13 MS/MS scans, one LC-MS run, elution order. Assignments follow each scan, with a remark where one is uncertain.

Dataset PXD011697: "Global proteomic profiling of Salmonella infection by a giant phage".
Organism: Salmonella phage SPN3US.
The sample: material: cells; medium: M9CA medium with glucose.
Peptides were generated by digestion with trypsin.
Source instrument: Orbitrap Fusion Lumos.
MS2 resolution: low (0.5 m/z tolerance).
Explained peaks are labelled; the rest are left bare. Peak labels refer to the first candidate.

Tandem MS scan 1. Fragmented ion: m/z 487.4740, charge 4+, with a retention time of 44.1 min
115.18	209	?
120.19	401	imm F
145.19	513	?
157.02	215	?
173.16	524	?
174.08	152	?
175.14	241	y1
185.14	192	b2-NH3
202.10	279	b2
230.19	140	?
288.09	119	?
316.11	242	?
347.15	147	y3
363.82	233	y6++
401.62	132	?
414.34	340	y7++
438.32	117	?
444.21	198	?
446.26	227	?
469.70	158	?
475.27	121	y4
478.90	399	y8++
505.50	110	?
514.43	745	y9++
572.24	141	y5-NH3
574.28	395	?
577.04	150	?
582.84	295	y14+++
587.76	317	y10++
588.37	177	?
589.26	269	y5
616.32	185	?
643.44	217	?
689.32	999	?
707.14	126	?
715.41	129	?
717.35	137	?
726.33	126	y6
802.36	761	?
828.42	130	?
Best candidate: SNPW[+31.9898]QQFAETHNKGDR
Confidence: probable, 85%
Close rivals: none of these (unlikely, 15%)

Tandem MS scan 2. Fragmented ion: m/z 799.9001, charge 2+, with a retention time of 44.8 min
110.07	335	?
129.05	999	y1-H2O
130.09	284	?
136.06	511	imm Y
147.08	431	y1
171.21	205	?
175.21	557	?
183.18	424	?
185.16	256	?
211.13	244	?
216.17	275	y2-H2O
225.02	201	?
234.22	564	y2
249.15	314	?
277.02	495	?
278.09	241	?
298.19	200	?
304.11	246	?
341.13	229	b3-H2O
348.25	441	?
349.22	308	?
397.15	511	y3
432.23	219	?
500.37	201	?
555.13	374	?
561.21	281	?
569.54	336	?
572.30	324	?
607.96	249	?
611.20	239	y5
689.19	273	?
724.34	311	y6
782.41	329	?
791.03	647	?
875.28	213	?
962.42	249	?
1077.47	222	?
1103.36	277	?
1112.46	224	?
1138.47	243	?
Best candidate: KMVQGNTDLDVYSK at M+1
Confidence: probable, 85%
Close rivals: KMVQGN[+0.9840]TDLDVYSK (unlikely, 5%)
A deamidated peptide is hard to tell from a heavier isotope of the unmodified one.

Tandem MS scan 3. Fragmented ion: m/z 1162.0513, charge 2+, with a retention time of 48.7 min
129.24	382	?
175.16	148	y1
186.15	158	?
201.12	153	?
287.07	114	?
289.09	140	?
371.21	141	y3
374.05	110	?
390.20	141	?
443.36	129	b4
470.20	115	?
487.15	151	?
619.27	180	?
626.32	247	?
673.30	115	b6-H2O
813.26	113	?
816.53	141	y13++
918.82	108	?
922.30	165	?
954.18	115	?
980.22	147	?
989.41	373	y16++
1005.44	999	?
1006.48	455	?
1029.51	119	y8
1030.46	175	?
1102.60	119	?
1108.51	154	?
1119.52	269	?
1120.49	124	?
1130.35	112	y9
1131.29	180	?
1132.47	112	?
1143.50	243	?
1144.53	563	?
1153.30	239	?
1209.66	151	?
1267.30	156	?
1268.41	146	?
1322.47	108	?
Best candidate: C[+57.0215]GKPFTHQVHTTYC[+57.0215]FSPVR at M+1
Confidence: probable, 90%

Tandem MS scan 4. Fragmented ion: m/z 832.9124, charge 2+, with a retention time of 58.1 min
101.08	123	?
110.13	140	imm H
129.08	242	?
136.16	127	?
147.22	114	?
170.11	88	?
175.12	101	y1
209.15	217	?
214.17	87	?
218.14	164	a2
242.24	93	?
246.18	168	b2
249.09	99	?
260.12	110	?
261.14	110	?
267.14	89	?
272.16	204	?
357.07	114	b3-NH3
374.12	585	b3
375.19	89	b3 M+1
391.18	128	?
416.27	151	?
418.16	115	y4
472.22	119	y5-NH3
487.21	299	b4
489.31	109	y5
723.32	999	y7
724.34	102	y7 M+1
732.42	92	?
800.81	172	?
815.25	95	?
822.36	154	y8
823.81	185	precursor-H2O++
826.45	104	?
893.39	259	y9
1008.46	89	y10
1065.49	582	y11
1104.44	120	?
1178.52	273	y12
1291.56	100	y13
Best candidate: NMQLLGDAVPHAGGER
Confidence: confident, 99%

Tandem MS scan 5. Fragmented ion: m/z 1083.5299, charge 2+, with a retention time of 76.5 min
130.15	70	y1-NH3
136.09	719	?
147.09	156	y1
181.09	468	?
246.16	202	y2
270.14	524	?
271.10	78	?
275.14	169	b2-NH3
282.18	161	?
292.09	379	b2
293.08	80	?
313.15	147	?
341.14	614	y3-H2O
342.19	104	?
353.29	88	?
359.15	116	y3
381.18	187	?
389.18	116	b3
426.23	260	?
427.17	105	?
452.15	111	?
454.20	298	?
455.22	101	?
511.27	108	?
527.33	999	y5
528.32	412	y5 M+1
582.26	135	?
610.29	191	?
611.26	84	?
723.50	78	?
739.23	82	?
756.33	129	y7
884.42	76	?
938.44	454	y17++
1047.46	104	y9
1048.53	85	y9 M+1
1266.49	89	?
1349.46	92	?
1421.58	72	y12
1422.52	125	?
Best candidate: YQPGDALGVW[+31.9898]YQNDPALVK
Confidence: probable, 85%
Close rivals: none of these (unlikely, 15%)

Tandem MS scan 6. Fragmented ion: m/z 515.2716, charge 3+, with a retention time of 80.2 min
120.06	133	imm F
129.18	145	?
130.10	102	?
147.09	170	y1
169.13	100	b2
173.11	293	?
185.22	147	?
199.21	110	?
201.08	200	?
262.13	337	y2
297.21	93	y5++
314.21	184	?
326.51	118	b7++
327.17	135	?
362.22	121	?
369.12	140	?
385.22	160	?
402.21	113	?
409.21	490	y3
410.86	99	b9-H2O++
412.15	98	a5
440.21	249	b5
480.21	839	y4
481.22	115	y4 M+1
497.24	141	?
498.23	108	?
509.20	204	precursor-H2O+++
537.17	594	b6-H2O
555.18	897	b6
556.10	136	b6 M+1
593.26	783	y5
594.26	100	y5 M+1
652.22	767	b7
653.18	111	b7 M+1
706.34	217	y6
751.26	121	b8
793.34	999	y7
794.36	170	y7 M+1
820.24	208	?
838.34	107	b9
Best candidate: D[-18.0106]ATGIDPVSLIAFDK
Confidence: possible, 50%
Close rivals: DATGID[-18.0106]PVSLIAFDK (unlikely, 30%); DAT[-18.0106]GIDPVSLIAFDK (unlikely, 5%); none of these (unlikely, 15%)
The fragments leave the site open.

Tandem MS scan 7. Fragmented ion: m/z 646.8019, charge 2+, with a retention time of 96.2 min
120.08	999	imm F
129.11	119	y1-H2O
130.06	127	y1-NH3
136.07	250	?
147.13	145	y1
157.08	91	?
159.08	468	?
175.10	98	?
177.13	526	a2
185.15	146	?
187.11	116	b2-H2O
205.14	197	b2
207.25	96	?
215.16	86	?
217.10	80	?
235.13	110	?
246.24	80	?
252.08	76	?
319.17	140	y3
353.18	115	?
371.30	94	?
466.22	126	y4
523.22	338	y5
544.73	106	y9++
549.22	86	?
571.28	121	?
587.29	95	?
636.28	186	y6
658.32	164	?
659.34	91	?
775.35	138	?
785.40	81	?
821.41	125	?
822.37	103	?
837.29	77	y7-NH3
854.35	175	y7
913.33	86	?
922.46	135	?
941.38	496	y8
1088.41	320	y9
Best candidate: GFFSW[+31.9898]LGFGDK
Confidence: probable, 90%

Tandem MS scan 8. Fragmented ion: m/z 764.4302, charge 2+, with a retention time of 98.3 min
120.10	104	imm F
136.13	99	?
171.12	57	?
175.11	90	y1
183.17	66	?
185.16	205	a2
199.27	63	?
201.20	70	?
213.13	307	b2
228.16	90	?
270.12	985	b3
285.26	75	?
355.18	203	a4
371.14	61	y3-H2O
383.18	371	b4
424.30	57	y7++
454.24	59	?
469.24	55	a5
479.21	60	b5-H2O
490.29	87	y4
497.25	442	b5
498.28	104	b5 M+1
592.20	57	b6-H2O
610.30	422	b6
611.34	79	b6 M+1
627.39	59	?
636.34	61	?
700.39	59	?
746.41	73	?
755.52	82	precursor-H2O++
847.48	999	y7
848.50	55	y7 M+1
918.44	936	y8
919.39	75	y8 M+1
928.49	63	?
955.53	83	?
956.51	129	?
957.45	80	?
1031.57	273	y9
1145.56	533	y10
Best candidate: [+26.0157]-DAGLNIAPFITLTR
Confidence: probable, 85%
Close rivals: none of these (unlikely, 15%)

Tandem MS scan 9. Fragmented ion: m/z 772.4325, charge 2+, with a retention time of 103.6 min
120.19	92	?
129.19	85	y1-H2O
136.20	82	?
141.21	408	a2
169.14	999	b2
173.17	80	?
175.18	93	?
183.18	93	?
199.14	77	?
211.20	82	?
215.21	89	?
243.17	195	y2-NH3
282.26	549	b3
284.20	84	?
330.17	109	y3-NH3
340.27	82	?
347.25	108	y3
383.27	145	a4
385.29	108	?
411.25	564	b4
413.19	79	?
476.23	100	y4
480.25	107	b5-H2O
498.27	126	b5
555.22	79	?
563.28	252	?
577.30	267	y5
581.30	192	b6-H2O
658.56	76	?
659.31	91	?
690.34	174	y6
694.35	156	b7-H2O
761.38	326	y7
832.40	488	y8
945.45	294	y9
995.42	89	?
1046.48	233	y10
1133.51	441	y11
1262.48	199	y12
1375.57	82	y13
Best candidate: [+26.0157]-AALESTLAAITESLK
Confidence: probable, 90%

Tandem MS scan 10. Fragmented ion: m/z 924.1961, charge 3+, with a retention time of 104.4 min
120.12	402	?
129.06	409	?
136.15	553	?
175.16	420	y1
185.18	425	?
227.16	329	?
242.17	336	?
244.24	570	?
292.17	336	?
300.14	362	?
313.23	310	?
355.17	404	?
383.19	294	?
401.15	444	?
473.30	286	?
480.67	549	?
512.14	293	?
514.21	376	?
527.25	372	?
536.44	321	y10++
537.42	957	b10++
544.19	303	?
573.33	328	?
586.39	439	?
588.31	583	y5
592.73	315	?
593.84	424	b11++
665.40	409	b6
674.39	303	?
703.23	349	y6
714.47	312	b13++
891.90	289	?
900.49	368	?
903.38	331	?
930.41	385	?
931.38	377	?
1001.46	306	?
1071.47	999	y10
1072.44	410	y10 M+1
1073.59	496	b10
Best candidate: LPAHM[+15.9949]VPVVLLQLASLPLSAN[+0.9840]GKLDR at M+1
Confidence: possible, 45%
Close rivals: none of these (possible, 55%)

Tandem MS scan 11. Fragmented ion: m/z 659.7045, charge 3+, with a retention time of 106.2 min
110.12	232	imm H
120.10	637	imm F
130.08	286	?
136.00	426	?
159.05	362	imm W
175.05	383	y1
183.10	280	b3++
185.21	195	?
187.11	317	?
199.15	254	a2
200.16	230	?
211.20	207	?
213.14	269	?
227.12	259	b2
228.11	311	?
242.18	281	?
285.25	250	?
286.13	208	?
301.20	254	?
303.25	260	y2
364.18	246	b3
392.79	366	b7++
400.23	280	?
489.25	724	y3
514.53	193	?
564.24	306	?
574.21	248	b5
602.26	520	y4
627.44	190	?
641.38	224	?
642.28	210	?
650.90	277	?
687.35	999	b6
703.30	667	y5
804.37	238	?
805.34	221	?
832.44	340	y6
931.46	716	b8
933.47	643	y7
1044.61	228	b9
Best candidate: [+42.0106]-LAHPIIPFITETIWQR
Confidence: likely, 70%
Close rivals: none of these (unlikely, 30%)

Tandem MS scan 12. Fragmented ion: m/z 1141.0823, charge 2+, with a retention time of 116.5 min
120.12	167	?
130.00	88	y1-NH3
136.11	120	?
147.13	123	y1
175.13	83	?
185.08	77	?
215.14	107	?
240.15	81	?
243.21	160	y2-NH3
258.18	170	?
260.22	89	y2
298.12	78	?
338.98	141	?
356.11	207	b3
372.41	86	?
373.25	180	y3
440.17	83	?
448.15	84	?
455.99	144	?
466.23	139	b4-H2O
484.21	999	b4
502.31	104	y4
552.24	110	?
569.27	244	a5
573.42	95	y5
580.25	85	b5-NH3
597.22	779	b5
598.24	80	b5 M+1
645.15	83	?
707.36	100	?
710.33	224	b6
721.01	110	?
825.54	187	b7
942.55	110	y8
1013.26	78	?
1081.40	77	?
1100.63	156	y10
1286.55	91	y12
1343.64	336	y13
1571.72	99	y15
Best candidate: ED[-18.0106]EQILDIGDASAQQLAEILK
Confidence: possible, 55%
Close rivals: E[-18.0106]DEQILDIGDASAQQLAEILK (unlikely, 20%); EDE[-18.0106]QILDIGDASAQQLAEILK (unlikely, 15%)
The fragments leave the site open.

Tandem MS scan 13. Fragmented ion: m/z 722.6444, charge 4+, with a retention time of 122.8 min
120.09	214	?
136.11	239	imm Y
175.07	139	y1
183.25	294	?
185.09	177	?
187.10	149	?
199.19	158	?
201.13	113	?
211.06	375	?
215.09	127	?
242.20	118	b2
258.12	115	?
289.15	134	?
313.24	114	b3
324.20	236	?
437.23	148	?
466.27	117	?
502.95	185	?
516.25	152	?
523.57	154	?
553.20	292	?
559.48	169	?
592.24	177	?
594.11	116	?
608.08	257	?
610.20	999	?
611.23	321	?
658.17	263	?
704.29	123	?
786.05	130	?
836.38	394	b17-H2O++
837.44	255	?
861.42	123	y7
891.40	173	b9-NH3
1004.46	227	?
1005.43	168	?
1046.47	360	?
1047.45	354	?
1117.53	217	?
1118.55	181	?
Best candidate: QLAAQVPAEPVVLGKMGSSYGIRGW[+3.9949]LR
Confidence: unlikely, 35%
Close rivals: none of these (likely, 65%)